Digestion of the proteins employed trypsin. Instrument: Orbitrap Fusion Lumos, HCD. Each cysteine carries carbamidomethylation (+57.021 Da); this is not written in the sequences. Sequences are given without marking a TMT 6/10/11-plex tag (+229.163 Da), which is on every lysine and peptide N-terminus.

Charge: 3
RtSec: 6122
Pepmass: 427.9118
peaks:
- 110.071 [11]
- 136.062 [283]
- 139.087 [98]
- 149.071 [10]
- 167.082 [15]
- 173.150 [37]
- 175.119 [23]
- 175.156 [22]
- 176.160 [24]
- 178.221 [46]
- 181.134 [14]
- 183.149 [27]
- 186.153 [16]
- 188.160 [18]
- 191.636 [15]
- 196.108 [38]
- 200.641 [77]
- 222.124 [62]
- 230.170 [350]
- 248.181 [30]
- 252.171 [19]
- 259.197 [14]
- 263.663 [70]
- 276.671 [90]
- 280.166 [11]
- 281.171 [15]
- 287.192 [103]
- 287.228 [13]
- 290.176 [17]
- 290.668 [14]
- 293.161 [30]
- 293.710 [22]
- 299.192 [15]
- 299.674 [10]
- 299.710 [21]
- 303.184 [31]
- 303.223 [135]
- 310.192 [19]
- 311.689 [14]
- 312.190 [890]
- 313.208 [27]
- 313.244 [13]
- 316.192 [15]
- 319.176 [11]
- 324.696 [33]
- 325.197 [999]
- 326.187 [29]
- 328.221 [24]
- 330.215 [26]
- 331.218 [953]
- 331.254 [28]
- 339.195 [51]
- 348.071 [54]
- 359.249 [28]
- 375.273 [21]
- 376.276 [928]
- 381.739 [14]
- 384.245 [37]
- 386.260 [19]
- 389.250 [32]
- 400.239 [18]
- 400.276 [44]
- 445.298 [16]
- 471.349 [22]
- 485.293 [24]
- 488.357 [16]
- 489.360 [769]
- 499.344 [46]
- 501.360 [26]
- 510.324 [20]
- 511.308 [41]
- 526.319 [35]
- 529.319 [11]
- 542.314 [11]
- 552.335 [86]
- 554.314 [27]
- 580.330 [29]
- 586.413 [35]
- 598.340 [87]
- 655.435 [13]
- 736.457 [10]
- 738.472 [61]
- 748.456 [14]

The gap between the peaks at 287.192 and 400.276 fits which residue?
With a residue mass of 113.084, leucine or isoleucine (L/I) matches the gap of 113.084.

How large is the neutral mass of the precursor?
Neutral mass: 1280.714 Da; formula: (m/z − 1.00728) × 3.

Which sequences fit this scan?
GLES[+79.9663]PLK (prob. 98%)

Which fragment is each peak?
[(230.17, "whole tag"), (259.20, "a1"), (287.19, "b1"), (293.71, "y3++"), (328.22, "y4-H3PO4++"), (359.25, "y1-NH3"), (376.28, "y1"), (400.28, "b2"), (471.35, "y2-H2O"), (489.36, "y2"), (511.31, "b3-H2O"), (529.32, "b3"), (586.41, "y3"), (598.34, "b4-H3PO4"), (655.44, "y4-H3PO4")]

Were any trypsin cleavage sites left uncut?
None present.